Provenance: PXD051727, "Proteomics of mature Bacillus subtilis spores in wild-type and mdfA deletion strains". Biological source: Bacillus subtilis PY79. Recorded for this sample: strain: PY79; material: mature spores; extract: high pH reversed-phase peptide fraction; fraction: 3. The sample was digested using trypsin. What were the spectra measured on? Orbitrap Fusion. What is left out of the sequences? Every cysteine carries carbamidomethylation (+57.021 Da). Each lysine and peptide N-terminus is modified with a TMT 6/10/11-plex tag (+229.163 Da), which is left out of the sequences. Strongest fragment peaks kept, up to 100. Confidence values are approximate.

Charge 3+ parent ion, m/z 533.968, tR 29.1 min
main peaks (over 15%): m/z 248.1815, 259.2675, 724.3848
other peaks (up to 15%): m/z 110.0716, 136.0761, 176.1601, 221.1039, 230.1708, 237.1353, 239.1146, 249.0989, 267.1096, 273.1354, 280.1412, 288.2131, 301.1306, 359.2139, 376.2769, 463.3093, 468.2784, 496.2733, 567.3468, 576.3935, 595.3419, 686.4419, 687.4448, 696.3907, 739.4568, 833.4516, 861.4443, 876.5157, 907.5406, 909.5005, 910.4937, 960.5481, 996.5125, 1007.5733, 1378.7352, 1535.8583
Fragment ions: {"376.2769": "y1 +K", "463.3093": "y2 +S", "576.3935": "y3 +I", "739.4568": "y4 +Y", "876.5157": "y5 +H", "359.2139": "b1 +E", "496.2733": "b2 +H", "595.3419": "b3 +V", "724.3848": "b4 +E", "861.4443": "b5 +H", "468.2784": "a2", "567.3468": "a3", "696.3907": "a4", "833.4516": "a5", "110.0716": "imm. H", "136.0761": "imm. Y", "230.1708": "cleaved tag"}
Match: EHVEHYISK, probability 0.99
Formula: C67[13C]8H116N16[15N]2O20
Theoretical neutral mass: 1598.8822 Da
Intensity explained: 45%
Bonds covered: 8 of 8
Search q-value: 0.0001
Source protein: Ribosomal RNA small subunit methyltransferase I (rsmI, P37544)
Location: 254-262
Precursor neutral mass: 1598.882 Da